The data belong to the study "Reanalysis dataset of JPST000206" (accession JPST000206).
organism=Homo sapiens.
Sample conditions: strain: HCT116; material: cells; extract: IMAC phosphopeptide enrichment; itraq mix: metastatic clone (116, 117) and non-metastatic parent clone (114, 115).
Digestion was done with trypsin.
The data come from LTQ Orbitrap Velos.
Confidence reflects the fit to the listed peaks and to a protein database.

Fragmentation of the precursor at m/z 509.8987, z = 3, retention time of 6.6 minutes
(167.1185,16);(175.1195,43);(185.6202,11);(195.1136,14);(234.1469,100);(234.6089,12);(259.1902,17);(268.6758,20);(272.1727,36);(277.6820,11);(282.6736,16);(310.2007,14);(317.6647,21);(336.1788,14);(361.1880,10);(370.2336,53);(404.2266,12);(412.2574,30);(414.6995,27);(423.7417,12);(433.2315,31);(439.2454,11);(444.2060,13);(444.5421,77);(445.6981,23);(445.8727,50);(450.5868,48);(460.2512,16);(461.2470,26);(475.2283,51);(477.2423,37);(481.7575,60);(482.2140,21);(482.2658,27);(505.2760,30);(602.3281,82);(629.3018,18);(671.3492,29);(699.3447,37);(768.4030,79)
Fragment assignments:
| m/z | ion |
|---|---|
| 175.1195 | y1 |
| 404.2266 | y3 |
| 505.2760 | y4 |
| 602.3281 | y5 |
| 234.6089 | b2^2 |
| 671.3492 | y6-H3PO4 |
| 336.1788 | y6-H3PO4^2 |
| 768.4030 | y7-H3PO4 |
| 433.2315 | y8-H3PO4^2 |
| 481.7575 | y9-H3PO4^2 |
| 370.2336 | b2-H3PO4 |
| 185.6202 | b2-H3PO4^2 |
| 234.1469 | b3-H3PO4^2 |
| 282.6736 | b4-H3PO4^2 |
| 414.6995 | b6-H3PO4^2 |
| 477.2423 | parent-H3PO4^3 |
| 167.1185 | int PP-CO |
| 195.1136 | int PP |
Peptide matches:
* [iTRAQ4plex]-RS[Phospho]PPPS[Phospho]PTTQR (0.99)
Mass error: -1.5 ppm; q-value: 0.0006; Taxon: Homo sapiens